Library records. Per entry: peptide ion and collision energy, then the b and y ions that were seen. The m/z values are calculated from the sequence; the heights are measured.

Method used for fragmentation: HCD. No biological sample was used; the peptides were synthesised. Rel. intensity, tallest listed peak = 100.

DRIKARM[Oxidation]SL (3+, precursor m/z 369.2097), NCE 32
132.102	29	y_1
219.134	8	y_2
257.161	3	b_4²⁺
272.135	100	b_2
292.679	5	b_5²⁺
370.730	32	b_6²⁺
385.219	28	b_3
444.248	6	b_7²⁺
487.764	8	b_8²⁺
513.314	17	b_4
522.270	5	y_4
584.352	5	b_5
593.308	18	y_5
721.403	3	y_6

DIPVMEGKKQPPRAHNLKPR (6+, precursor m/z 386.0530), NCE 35
136.589	2	y_2²⁺
175.119	100	y_1
229.118	15	b_2
272.172	80	y_2
314.200	2	y_5²⁺
326.171	5	b_3
363.553	3	y_9³⁺
382.730	3	y_6²⁺
395.904	8	y_10³⁺
400.267	29	y_3
418.248	5	y_7²⁺
481.288	7	y_12³⁺
513.351	10	y_4
542.994	10	y_14³⁺
544.825	13	y_9²⁺
586.008	11	y_15³⁺
593.352	68	y_10²⁺
627.394	5	y_5
629.688	7	y_16³⁺
657.381	19	y_11²⁺
721.429	14	y_12²⁺
813.987	4	y_14²⁺

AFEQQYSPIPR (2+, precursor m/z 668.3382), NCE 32
175.119	9	y_1
219.113	48	b_2
272.172	71	y_2
285.174	1	y_5²⁺
348.155	14	b_3
385.256	4	y_3
430.735	1	y_7²⁺
476.214	9	b_4
482.309	69	y_4
494.764	1	y_8²⁺
569.341	92	y_5
604.273	7	b_5
732.404	100	y_6
767.336	4	b_6
854.368	1	b_7
860.462	70	y_7
988.521	38	y_8
1117.564	31	y_9
1264.632	1	y_10